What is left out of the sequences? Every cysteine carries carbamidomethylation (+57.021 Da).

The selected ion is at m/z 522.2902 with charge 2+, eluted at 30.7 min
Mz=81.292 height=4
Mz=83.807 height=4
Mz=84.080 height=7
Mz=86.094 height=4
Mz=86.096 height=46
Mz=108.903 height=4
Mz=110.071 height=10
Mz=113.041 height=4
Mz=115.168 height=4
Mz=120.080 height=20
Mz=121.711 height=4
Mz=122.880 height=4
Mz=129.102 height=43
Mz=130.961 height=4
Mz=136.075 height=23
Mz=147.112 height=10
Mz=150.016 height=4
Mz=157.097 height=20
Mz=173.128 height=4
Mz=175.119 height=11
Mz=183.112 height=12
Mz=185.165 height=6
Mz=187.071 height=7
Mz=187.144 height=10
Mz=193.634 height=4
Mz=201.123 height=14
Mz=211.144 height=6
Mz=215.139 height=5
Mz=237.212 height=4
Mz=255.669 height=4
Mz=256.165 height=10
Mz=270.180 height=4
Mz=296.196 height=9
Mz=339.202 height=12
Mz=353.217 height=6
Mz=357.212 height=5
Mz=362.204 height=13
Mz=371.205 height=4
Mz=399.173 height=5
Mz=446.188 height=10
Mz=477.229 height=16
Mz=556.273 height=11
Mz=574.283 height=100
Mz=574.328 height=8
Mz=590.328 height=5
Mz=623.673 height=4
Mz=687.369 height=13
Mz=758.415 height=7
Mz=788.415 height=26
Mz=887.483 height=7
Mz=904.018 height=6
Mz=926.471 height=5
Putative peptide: GVVTLPN(deam)GTGK - confident
Elemental formula: C45H78N12O16; Calculated mass: 1042.5659 Da; Backbone bonds with an ion: 7 of 10; Organism: Prevotella intermedia; Measured neutral mass: 1042.566 Da; Residues the ladder does not order: G1-V2, G8-G10
Peak labels: [(84.080, "imm K-NH3"), (86.096, "imm L/I"), (129.102, "a2"), (147.112, "y1"), (157.097, "b2"), (173.128, "internal VT-CO"), (183.112, "internal VT-H2O"), (187.144, "internal TL-CO"), (201.123, "internal VT"), (211.144, "internal LP"), (215.139, "internal TL"), (256.165, "b3"), (339.202, "b4-H2O"), (357.212, "b4"), (362.204, "y4"), (477.229, "y5"), (556.273, "y6-H2O"), (574.283, "y6"), (687.369, "y7"), (788.415, "y8"), (887.483, "y9")]

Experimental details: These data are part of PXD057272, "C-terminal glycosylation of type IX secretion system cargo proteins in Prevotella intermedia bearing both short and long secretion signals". Species of origin: Prevotella intermedia ATCC 25611 = DSM 20706. Sample conditions: strain: ATCC 25611; medium: brain-heart infusion and tryptic soy broth with hemin, vitamin K and cysteine; time: 24 h growth. Digestion of the proteins employed trypsin. The mass spectrometer was Orbitrap Fusion Lumos.